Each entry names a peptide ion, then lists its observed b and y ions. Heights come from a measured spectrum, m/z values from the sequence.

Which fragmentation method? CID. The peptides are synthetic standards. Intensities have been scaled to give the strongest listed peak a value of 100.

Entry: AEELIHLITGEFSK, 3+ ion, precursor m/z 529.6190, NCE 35
```
201.087	10 <b2>
330.130	2 <b3>
334.666	3 <y6++>
403.724	2 <b7++>
443.214	2 <b4>
460.266	6 <b8++>
510.790	5 <b9++>
516.280	4 <y9++>
567.277	4 <y5>
572.822	6 <y10++>
629.364	15 <y11++>
668.325	17 <y6>
693.885	100 <y12++>
758.406	5 <y13++>
781.409	2 <y7>
806.441	5 <b7>
```

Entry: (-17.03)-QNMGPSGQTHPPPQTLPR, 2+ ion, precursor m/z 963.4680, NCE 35
```
414.144	2 <b4>
598.229	1 <b6>
664.857	2 <y12++>
711.415	3 <y6>
756.900	2 <y14++>
785.410	2 <y15++>
808.468	11 <y7>
850.930	2 <y16++>
884.357	5 <b9>
905.520	100 <y8>
1021.416	28 <b10>
1042.579	6 <y9>
1118.468	2 <b11>
1143.627	4 <y10>
1654.764	2 <b16>
```

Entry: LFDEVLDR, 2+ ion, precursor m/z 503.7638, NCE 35
```
175.119	4 <y1>
261.160	22 <b2>
290.146	9 <y2>
373.688	2 <y6++>
376.187	10 <b3>
403.230	22 <y3>
447.222	4 <y7++>
604.298	9 <b5>
631.341	13 <y5>
717.382	4 <b6>
746.368	100 <y6>
832.409	2 <b7>
893.436	7 <y7>
```

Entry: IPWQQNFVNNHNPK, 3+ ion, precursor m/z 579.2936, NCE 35
```
244.166	2 <y2>
358.208	2 <y3>
362.180	2 <y6++>
485.249	2 <y8++>
495.267	2 <y4>
542.270	100 <y9++>
606.299	3 <y10++>
609.310	2 <y5>
653.341	2 <b5>
670.329	7 <y11++>
689.836	2 <b11++>
723.353	10 <y6>
746.858	3 <b12++>
763.368	29 <y12++>
767.383	5 <b6>
795.384	2 <b13++>
811.895	18 <y13++>
822.422	2 <y7>
914.452	3 <b7>
```

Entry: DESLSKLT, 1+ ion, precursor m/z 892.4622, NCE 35
```
332.109	3 <b3>
361.245	3 <y3>
445.193	4 <b4>
448.277	5 <y4>
532.225	15 <b5>
561.361	2 <y5>
648.393	8 <y6>
660.320	14 <b6>
773.404	100 <b7>
777.435	12 <y7>
```

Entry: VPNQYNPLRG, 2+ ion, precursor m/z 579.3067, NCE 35
```
197.128	2 <b2>
232.140	2 <y2>
311.171	1 <b3>
345.224	1 <y3>
439.230	8 <b4>
442.277	28 <y4>
481.246	7 <y8++>
529.773	100 <y9++>
541.791	21 <b9++>
556.320	24 <y5>
602.293	3 <b5>
716.336	10 <b6>
719.383	34 <y6>
847.442	12 <y7>
926.473	2 <b8>
961.485	22 <y8>
1058.538	3 <y9>
```

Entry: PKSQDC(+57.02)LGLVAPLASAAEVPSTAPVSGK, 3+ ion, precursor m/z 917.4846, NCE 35
```
422.232	2 <y9++>
487.287	8 <y5>
536.288	1 <y11++>
558.325	3 <y6>
659.372	2 <y7>
690.371	1 <b13++>
716.303	2 <b6>
725.890	2 <b14++>
746.404	4 <y8>
769.406	3 <b15++>
791.428	8 <y17++>
804.924	11 <b16++>
826.946	5 <y18++>
829.387	3 <b7>
840.443	9 <b17++>
843.457	100 <y9>
876.481	1 <y19++>
886.409	3 <b8>
904.964	14 <b18++>
942.525	18 <y10>
954.498	39 <b19++>
999.493	7 <b9>
1046.541	1 <b21++>
1071.568	17 <y11>
1097.065	2 <b22++>
1098.561	15 <b10>
1132.583	11 <b23++>
1142.605	20 <y12>
1169.598	16 <b11>
1213.642	4 <y13>
1230.644	3 <b25++>
1274.160	2 <b26++>
1300.674	5 <y14>
1302.671	1 <b27++>
1371.711	1 <y15>
1581.848	1 <y17>
```

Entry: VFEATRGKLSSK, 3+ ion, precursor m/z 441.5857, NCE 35
```
247.144	9 <b2>
474.285	13 <y9++>
538.807	100 <y10++>
612.341	27 <y11++>
```

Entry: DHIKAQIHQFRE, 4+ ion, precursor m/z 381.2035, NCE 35
```
148.060	3 <y1>
226.119	1 <y3++>
253.093	43 <b2>
269.489	1 <b7+++>
277.149	3 <y6+++>
283.158	3 <b5++>
290.148	28 <y4++>
304.162	9 <y2>
315.175	30 <b8+++>
319.835	6 <y7+++>
343.514	12 <y8+++>
347.188	3 <b6++>
357.861	13 <b9+++>
358.677	6 <y5++>
366.177	28 <b3>
386.212	3 <y9+++>
406.884	7 <b10+++>
415.219	40 <y6++>
423.907	100 <y10+++>
451.230	36 <y3>
458.918	21 <b11+++>
469.593	10 <y11+++>
472.259	81 <b8++>
479.249	4 <y7++>
494.272	3 <b4>
514.767	27 <y8++>
536.288	4 <b9++>
579.289	46 <y4>
716.347	1 <y5>
```

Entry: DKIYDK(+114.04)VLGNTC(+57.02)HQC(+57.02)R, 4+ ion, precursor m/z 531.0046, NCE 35
```
200.761	2 <y4+++>
244.129	5 <b2>
300.637	1 <y4++>
335.150	1 <y2>
357.213	7 <b3>
380.652	2 <y5++>
382.503	8 <y9+++>
382.877	2 <b9+++>
415.526	2 <y10+++>
431.176	3 <y6++>
439.224	7 <b6++>
454.574	1 <b11+++>
463.208	3 <y3>
488.759	25 <b7++>
496.238	21 <y11+++>
507.917	3 <b12+++>
516.709	65 <y8++>
520.277	12 <b4>
545.301	8 <b8++>
573.251	100 <y9++>
573.811	57 <b9++>
588.935	14 <y13+++>
596.290	1 <b14+++>
600.267	3 <y4>
622.785	27 <y10++>
626.630	15 <y14+++>
630.833	6 <b10++>
635.304	12 <b5>
649.633	2 <b15+++>
669.328	4 <y15+++>
681.357	5 <b11++>
743.854	3 <y11++>
760.298	1 <y5>
761.372	2 <b12++>
801.367	2 <y12++>
877.441	3 <b6>
976.510	3 <b7>
```

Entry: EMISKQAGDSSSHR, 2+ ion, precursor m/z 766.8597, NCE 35
```
261.090	6 <b2>
312.178	3 <y2>
399.210	6 <y3>
461.206	3 <b4>
486.242	9 <y4>
536.760	16 <y10++>
573.274	100 <y5>
580.276	53 <y11++>
589.301	9 <b5>
636.818	44 <y12++>
688.301	16 <y6>
702.338	31 <y13++>
717.360	22 <b6>
745.322	62 <y7>
788.397	16 <b7>
816.359	75 <y8>
845.419	3 <b8>
944.418	78 <y9>
960.445	44 <b9>
1072.513	19 <y10>
1159.545	22 <y11>
1358.600	9 <b13>
```

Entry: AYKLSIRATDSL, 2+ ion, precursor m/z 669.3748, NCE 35
```
219.134	2 <y2>
235.108	2 <b2>
334.161	1 <y3>
363.203	6 <b3>
416.756	2 <b7++>
435.209	2 <y4>
476.287	35 <b4>
488.277	3 <y9++>
502.798	4 <b9++>
506.246	4 <y5>
552.325	54 <y10++>
560.311	60 <b10++>
563.319	9 <b5>
603.828	30 <b11++>
633.856	14 <y11++>
662.347	11 <y6>
676.403	3 <b6>
775.431	20 <y7>
832.504	11 <b7>
862.463	100 <y8>
903.541	8 <b8>
975.547	80 <y9>
1004.589	7 <b9>
1103.642	9 <y10>
1119.616	5 <b10>
```